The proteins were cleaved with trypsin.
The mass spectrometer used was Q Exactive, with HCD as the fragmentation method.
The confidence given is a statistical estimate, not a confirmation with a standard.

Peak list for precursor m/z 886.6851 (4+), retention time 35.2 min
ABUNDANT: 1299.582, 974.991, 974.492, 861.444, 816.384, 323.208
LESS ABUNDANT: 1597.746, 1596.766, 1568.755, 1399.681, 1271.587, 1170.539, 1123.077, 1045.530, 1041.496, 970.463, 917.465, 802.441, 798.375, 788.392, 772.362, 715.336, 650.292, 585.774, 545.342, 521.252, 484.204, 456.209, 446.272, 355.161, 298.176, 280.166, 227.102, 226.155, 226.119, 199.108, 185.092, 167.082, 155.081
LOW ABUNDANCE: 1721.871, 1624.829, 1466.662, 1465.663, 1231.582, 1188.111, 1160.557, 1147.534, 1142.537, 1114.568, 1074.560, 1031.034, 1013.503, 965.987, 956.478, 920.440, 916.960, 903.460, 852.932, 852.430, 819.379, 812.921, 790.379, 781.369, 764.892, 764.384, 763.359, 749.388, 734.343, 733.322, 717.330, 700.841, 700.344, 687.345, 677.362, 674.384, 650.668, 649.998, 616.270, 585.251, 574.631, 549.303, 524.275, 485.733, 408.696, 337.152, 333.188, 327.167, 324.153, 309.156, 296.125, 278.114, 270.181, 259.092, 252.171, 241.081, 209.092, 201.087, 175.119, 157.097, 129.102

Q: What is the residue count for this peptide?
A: It has 34 residues.

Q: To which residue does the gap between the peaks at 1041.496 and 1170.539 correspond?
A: Difference 129.043, in line with glutamate (E) (residue mass 129.043).

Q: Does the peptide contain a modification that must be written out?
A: Yes. Present: carbamidomethylation on C3.

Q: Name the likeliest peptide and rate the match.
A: RPC(+57.02)AMVTPGAEEPSIPEPPKPAADQDGAEVLGTR
Assignment confidence: confident, 99%
Lower-ranked matches: none

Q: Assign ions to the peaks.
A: internal PG 155.08, internal PS-CO 157.10, internal PS-H2O 167.08, y1 175.12, internal PS 185.09, internal TP 199.11, internal AE 201.09, internal EP-H2O 209.09, internal PGA 226.12, internal PK 226.16, internal EP 227.10, internal EE-H2O 241.08, internal EE 259.09, internal VLG 270.18, internal VTP-H2O 280.17, internal VTP 298.18, internal PPK 323.21, internal PEP 324.15, internal TPGA 327.17, y3 333.19, internal PGAE 355.16, b7++ 408.70, y4 446.27, internal PGAEE 484.20, b9++ 485.73, b10++ 521.25, internal PSIPE 524.28, y5 545.34, internal PEPPK 549.30, y17+++ 574.63, b11++ 585.77, b5 616.27, y19+++ 650.00, b12++ 650.29, y6 674.38, a6 687.35, y14++ 700.34, y14++ M+1 700.84, b6 715.34, a7 788.39, b7-H2O 798.38, y8 802.44, y16++ 812.92, b7 816.38, y17-NH3++ 852.93, y17++ 861.44, y18-H2O++ 916.96, y9 917.47, y19-NH3++ 965.99, b9 970.46, y19++ 974.49, y19++ M+1 974.99, a10 1013.50, y20++ 1031.03, b10 1041.50, y10 1045.53, y21++ 1074.56, y22-NH3++ 1114.57, y22++ 1123.08, y11-H2O 1142.54, y11 1160.56, b11 1170.54, y12 1231.58, a12 1271.59, b12 1299.58, y14 1399.68, b14-H2O 1465.66, b14-H2O M+1 1466.66, b31-NH3++ 1597.75, y16 1624.83, y17 1721.87

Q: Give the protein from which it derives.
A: Filensin (BFSP1, Q12934), residues 571 to 604.

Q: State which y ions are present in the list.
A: y1, y3, y4, y5, y6, y8, y9, y10, y11, y12, y14, y16, y17, y19, y20, y21 and y22.

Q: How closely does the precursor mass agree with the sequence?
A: The theoretical m/z is 886.6856, which gives an error of -0.6 ppm.

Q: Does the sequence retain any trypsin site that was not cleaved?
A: It has none.